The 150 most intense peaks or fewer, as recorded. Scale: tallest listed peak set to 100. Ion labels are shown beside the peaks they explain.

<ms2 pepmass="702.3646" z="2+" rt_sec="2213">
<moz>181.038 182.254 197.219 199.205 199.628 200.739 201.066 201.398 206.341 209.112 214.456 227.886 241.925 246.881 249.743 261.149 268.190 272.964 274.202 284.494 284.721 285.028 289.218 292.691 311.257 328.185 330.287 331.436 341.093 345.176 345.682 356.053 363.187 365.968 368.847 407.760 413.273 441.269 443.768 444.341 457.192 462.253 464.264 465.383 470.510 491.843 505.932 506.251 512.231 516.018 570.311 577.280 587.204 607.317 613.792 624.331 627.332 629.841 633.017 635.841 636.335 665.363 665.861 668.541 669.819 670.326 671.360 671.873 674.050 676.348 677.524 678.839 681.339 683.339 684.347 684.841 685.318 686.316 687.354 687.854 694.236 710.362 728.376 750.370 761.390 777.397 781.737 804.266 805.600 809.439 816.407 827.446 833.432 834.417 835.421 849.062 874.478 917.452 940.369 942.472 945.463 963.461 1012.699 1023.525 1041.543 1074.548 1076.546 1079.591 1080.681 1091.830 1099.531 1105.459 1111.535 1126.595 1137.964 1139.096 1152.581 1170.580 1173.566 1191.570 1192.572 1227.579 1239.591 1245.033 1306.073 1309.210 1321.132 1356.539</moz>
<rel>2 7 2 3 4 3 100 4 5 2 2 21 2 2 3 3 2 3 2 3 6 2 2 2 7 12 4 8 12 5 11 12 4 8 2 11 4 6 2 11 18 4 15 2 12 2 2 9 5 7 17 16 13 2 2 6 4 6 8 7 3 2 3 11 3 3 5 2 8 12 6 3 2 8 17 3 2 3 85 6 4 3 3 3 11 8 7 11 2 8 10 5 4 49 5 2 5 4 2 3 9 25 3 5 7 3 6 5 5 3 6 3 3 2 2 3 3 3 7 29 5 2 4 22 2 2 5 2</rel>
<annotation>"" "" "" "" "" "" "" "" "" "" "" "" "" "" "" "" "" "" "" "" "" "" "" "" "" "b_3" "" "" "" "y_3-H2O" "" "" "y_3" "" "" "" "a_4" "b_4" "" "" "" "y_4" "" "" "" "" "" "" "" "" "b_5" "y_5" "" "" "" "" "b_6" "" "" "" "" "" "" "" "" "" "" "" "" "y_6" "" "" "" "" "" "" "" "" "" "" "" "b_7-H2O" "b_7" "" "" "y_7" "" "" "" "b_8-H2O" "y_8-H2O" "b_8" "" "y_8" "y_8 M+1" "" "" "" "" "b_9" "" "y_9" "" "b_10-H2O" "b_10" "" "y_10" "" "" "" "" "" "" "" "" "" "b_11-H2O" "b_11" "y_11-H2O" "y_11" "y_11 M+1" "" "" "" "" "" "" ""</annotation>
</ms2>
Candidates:
* VIDLEGTVDVQ(+0.98)SK [confident]
Mods: deamidation on Q11
Theoretical neutral mass: 1402.7191 Da
Precursor error: -3.2 ppm
Share of listed intensity explained: 28%
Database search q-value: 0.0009

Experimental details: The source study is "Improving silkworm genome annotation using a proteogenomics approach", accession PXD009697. The biological material was derived from Bombyx mori. Proteins extracted, separated by SDS-PAGE, in-gel digested; peptides analysed by shotgun nanoflow LC-MS/MS on an Ettan MDLC system coupled to an LTQ-Orbitrap. The protease here was trypsin. Acquired on LTQ Orbitrap.